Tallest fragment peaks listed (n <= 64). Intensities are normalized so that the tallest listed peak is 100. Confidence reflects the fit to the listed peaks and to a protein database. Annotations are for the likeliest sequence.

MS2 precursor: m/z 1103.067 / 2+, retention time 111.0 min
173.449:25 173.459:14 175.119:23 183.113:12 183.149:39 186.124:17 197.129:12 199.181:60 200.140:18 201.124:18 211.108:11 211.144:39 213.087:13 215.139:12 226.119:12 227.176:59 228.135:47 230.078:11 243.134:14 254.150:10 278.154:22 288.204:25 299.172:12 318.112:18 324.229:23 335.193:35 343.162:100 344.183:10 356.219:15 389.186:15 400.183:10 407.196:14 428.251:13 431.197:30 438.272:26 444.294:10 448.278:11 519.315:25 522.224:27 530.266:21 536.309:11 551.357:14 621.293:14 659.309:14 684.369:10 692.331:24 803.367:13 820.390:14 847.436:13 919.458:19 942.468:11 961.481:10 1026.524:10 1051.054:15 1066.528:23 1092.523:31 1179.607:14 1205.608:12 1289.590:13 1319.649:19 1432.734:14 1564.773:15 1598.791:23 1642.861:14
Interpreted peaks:
  278.154 y2
  407.196 y3
  522.224 y4
  621.293 y5
  692.331 y6
  820.390 y7
  919.458 y8
  1066.528 y9
  1179.607 y10
  1564.773 y14
  228.135 b2
  343.162 b3
  1026.524 b10
  389.186 y3-H2O
  803.367 y7-NH3
  211.108 b2-NH3
  684.369 b13-H2O++
  200.140 a2
  299.172 internal VQA
  400.183 internal NDIG
Suggested sequence: LNDIGKGEAQLFVQAVDEMK
Certainty: 0.99
Calculated mass: 2204.1147 Da
Backbone bonds with an ion: 12 of 19
Protein's organism: Fusobacterium nucleatum

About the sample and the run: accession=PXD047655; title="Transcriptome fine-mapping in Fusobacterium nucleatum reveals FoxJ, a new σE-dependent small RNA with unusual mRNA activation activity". Origin (species): Fusobacterium nucleatum subsp. nucleatum ATCC 23726. The peptides result from digestion with trypsin. Fragmentation was carried out by HCD, with Orbitrap Fusion as the instrument.